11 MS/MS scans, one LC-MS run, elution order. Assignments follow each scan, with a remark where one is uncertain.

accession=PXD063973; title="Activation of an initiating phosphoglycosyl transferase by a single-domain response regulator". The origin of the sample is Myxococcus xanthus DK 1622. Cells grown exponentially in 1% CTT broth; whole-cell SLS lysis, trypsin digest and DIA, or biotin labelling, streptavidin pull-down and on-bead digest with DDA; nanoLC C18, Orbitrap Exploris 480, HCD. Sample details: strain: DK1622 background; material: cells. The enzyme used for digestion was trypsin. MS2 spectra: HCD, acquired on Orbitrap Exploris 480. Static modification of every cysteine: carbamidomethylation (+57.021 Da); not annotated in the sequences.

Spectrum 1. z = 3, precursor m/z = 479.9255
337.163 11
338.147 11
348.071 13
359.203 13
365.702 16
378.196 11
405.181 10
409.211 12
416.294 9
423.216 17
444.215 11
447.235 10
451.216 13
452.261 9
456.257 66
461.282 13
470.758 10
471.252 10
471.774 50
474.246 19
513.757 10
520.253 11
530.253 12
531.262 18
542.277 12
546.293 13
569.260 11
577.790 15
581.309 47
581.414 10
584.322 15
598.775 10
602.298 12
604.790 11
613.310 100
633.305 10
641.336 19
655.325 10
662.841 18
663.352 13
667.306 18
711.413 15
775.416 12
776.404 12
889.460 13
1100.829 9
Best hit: LVAAGHNPM[Oxidation]DIKR 0.99
Mods: oxidation on M9; Mass error: -0.8 ppm; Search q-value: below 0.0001
Ions assigned: 613.31 = y11^2+; 581.31 = y11-CH4SO^2+; 474.25 = precursor-NH3^3+; 662.84 = y12^2+; 711.41 = y6-CH4SO; 577.79 = y10^2+; 663.35 = b7; 889.46 = y7; 775.42 = y6; 542.28 = y9^2+; 409.21 = y11^3+; 604.79 = y11-NH3^2+; 337.16 = internal AAGH; 513.76 = y8^2+; 416.29 = y3

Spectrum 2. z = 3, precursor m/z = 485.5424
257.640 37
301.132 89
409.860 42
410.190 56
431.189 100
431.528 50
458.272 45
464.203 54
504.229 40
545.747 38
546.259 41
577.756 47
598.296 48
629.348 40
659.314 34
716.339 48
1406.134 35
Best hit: YHM[Oxidation]GFSSDHTTR 0.90
Mods: oxidation on M3; Mass error: +0.6 ppm; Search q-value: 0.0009
Ions assigned: 431.19 = y11^3+; 301.13 = b2; 716.34 = y6; 577.76 = y10^2+; 504.23 = y9^2+; 257.64 = y4^2+

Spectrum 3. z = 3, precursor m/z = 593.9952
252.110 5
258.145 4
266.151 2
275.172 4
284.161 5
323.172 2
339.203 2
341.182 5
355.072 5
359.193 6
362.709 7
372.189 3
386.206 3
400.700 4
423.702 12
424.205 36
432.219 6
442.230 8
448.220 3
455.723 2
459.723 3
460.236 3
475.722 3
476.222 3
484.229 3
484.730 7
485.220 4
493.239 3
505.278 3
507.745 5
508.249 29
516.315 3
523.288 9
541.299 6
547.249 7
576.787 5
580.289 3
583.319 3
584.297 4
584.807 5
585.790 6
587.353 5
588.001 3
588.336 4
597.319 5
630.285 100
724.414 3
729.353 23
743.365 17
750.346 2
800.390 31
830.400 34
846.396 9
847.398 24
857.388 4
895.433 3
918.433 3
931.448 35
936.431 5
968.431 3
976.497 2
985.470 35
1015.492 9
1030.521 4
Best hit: LVDREVSKEHAVIER 0.60
Ions assigned: 362.71 = y6^2+; 597.32 = b10^2+; 587.35 = y5; 516.32 = y4; 724.41 = y6
Probably co-isolated: TVGQGPVDAEGR/2 at m/z 593.29, with 258.15 = b3; 386.21 = b4; 432.22 = y4; 547.25 = y5; 743.37 = y7; 800.39 = y8; 985.47 = y10

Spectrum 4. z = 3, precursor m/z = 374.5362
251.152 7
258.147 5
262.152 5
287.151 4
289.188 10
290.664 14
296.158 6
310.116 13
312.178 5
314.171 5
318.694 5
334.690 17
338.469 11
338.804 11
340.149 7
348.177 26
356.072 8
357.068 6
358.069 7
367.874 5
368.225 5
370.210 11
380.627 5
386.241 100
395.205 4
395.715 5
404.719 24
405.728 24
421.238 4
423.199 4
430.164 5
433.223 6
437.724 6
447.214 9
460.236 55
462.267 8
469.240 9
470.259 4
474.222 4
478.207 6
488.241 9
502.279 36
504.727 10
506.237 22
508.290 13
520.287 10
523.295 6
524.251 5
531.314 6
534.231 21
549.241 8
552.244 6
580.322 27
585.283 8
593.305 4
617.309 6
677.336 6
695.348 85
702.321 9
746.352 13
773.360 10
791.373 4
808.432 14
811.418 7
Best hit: ALEIDGHPAAK 0.99
Mods: none; Mass error: -0.8 ppm; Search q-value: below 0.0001
Ions assigned: 386.24 = y4; 695.35 = y7; 460.24 = y9-H2O^2+; 580.32 = y6; 348.18 = y7^2+; 404.72 = y8^2+; 808.43 = y8; 290.66 = y6^2+; 310.12 = internal DGH; 289.19 = y3; 469.24 = y9^2+; 296.16 = b3-H2O; 523.30 = y5; 677.34 = y7-H2O; 395.72 = y8-H2O^2+; 314.17 = b3; 262.15 = y5^2+; 423.20 = internal IDGH

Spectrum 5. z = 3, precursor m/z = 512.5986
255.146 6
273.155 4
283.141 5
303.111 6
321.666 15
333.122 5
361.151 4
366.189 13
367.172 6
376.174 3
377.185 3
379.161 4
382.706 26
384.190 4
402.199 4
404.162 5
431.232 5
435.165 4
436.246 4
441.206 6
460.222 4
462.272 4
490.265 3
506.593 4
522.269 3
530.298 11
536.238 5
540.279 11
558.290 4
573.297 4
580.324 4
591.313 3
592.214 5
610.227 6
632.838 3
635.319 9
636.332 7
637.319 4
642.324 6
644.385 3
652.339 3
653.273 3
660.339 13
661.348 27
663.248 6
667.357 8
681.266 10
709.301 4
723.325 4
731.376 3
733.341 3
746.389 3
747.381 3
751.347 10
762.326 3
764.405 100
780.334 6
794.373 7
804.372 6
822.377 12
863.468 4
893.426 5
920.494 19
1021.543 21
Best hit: DVGGSVTGVPSGYGKR 0.99
Mods: none; Mass error: +0.0 ppm; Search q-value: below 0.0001
Ions assigned: 764.41 = y7; 661.35 = y14^2+; 382.71 = y7^2+; 1021.54 = y10; 920.49 = y9; 667.36 = y6; 506.59 = precursor-H2O^3+; 863.47 = y8; 580.32 = y5; 632.84 = y13^2+; 652.34 = y14-H2O^2+; 746.39 = y7-H2O; 747.38 = y7-NH3

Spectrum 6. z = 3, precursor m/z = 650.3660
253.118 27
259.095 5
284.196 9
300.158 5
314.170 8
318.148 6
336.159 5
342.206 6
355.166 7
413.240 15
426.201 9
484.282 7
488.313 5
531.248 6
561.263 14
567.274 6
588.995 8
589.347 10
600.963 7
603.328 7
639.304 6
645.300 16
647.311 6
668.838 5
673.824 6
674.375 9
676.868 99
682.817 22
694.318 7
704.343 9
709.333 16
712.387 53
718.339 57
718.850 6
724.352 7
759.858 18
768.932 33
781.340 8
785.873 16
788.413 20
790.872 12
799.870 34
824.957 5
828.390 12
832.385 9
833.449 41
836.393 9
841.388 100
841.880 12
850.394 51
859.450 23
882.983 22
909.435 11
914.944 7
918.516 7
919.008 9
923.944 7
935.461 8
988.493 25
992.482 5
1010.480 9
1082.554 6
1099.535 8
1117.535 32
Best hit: LAVELAPESKPETVPGRR 0.90
Mods: none; Mass error: +1.0 ppm; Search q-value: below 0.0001
Ions assigned: 676.87 = y12^2+; 712.39 = y13^2+; 833.45 = y15^2+; 768.93 = y14^2+; 882.98 = y16^2+; 413.24 = b4; 284.20 = b3; 589.00 = y16^3+; 314.17 = internal ELA; 342.21 = internal VEL; 300.16 = internal AVE

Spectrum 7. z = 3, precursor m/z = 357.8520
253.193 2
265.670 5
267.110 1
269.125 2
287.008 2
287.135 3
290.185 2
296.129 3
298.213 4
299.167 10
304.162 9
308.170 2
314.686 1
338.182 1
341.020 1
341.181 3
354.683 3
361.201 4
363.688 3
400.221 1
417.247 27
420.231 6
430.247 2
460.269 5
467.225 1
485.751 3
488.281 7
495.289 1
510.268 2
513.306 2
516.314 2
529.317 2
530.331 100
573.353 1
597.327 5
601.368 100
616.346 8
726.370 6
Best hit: TMIEHVWR 0.90
Mods: none; Mass error: +1.0 ppm; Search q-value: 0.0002
Ions assigned: 299.17 = y4^2+; 420.23 = y6^2+; 726.37 = y5; 460.27 = y3; 597.33 = y4; 361.20 = y2; 354.68 = y5-H2O^2+; 485.75 = y7^2+; 363.69 = y5^2+

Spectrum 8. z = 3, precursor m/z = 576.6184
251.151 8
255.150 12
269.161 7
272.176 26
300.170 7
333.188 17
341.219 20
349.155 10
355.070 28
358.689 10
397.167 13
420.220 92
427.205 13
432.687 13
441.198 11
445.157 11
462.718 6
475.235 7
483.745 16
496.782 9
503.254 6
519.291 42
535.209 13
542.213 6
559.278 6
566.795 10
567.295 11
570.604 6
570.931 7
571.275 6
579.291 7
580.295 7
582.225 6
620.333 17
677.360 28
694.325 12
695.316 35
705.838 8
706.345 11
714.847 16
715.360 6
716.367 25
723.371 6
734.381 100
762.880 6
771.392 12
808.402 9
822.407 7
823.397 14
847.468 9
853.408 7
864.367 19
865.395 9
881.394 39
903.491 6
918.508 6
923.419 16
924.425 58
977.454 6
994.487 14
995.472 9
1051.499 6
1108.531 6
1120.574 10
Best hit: WLNGHSDALGGTVSASR 0.99
Mods: none; Mass error: -3.1 ppm; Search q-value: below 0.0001
Ions assigned: 734.38 = y8; 420.22 = y4; 519.29 = y5; 881.39 = b8; 695.32 = b6; 677.36 = y7; 272.18 = a2; 716.37 = y8-H2O; 864.37 = b8-NH3; 333.19 = y3; 620.33 = y6; 714.85 = y15^2+; 994.49 = b9; 432.69 = b8-NH3^2+; 397.17 = b7-NH3^2+; 771.39 = y16^2+; 441.20 = b8^2+; 706.35 = y15-NH3^2+; 1120.57 = y12; 358.69 = y8-H2O^2+; 847.47 = y9; 705.84 = y15-H2O^2+; 300.17 = b2; 977.45 = b9-NH3; 762.88 = y16-NH3^2+; 918.51 = y10; 1051.50 = b10; 1108.53 = b11

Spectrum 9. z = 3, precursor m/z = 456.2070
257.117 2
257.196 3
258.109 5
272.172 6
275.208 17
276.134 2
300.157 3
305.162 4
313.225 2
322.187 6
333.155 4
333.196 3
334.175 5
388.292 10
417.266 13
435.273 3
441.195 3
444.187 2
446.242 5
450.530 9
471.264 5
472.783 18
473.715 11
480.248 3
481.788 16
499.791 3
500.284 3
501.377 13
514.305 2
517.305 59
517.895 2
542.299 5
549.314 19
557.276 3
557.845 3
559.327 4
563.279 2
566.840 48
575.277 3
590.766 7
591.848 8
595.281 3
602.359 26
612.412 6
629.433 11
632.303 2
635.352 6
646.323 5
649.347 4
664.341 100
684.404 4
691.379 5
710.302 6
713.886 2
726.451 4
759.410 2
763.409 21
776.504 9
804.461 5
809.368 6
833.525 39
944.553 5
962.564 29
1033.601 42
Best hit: WSFHVDDEGFK 0.90
Mods: none; Mass error: +0.1 ppm; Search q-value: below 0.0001
Ions assigned: 473.72 = y8^2+; 450.53 = precursor-NH3^3+; 590.77 = y10^2+; 710.30 = y6; 809.37 = y7; 334.18 = y3-NH3; 595.28 = y5; 480.25 = y4; 444.19 = b7^2+
Probably co-isolated: YAVAEGFQLLKK/3 at m/z 456.26, with 275.21 = y2; 388.29 = y3; 501.38 = y4; 629.43 = y5; 776.50 = y6; 833.53 = y7; 962.56 = y8; 1033.60 = y9

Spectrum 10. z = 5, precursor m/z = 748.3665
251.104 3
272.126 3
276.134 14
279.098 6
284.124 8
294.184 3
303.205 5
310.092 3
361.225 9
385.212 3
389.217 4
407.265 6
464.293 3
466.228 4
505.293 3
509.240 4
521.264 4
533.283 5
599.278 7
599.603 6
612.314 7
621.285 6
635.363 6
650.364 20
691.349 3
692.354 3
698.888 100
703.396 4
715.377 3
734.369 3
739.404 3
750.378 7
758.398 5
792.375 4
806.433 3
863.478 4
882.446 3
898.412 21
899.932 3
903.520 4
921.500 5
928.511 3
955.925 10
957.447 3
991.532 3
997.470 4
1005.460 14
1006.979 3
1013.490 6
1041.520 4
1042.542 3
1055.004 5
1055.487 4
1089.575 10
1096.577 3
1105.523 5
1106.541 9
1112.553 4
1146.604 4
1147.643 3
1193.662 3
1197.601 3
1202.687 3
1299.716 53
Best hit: AFGLPGGHLAPGAPADVTVVDPDAEWTVDAHQFHSR 0.90
Mods: none; Mass error: -1.6 ppm; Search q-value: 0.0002
Ions assigned: 898.41 = y15^2+; 276.13 = b3; 1005.46 = y17^2+; 955.93 = y16^2+; 361.23 = a4; 284.12 = internal PAD; 599.28 = y15^3+; 1105.52 = y19^2+; 533.28 = internal PGGHLA; 921.50 = b10; 1055.00 = y18^2+; 509.24 = internal PGAPAD; 389.22 = b4; 792.38 = y13^2+; 997.47 = y8; 1146.60 = b13; 882.45 = y7; 806.43 = b18-H2O^2+; 715.38 = b16^2+
Probably co-isolated: VPPLGESITEAVVGK/2 at m/z 748.42, with 294.18 = b3; 303.21 = y3; 407.27 = b4; 703.40 = y7; 903.52 = y9; 1089.58 = y11; 1299.72 = y13

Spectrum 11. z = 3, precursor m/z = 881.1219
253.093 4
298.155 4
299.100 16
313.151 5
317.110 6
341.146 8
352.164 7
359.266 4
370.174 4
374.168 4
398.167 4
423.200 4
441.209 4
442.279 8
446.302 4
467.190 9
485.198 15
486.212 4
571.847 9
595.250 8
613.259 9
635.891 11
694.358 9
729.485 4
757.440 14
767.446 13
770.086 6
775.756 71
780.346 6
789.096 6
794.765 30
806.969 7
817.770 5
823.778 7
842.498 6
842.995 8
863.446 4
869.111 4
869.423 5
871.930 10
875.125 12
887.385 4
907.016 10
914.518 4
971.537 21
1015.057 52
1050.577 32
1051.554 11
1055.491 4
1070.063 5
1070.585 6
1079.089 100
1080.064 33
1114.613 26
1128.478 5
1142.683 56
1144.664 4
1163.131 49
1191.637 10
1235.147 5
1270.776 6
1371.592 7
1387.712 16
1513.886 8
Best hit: GDSGPAGASEEAVGWKPSAASVLASLVK 0.99
Mods: none; Mass error: +1.6 ppm; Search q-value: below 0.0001
Ions assigned: 1079.09 = y22^2+; 1142.68 = y12; 1015.06 = y20^2+; 1163.13 = y24^2+; 1050.58 = y21^2+; 794.77 = y25^3+; 1114.61 = y23^2+; 971.54 = y19^2+; 299.10 = b4-H2O; 485.20 = b6; 757.44 = y15^2+; 875.13 = precursor-H2O^3+; 635.89 = y13^2+; 907.02 = y18^2+; 1191.64 = y25^2+; 571.85 = y12^2+; 613.26 = b8; 467.19 = b6-H2O; 595.25 = b8-H2O; 843.00 = y17^2+ M+1; 1513.89 = y15; 823.78 = y26^3+; 806.97 = y16^2+; 1371.59 = b15; 317.11 = b4; 842.50 = y17^2+; 1270.78 = y13; 1070.59 = y22-NH3^2+; 1128.48 = b13; 313.15 = internal SGPA; 1235.15 = y26^2+; 1070.06 = y22-H2O^2+; 446.30 = y4; 359.27 = y3; 729.49 = y7
Probably co-isolated: GTNTPDGFGFPDLPLGR/2 at m/z 880.93, with 374.17 = b4; 442.28 = y4; 767.45 = y7; 914.52 = y8; 1387.71 = y13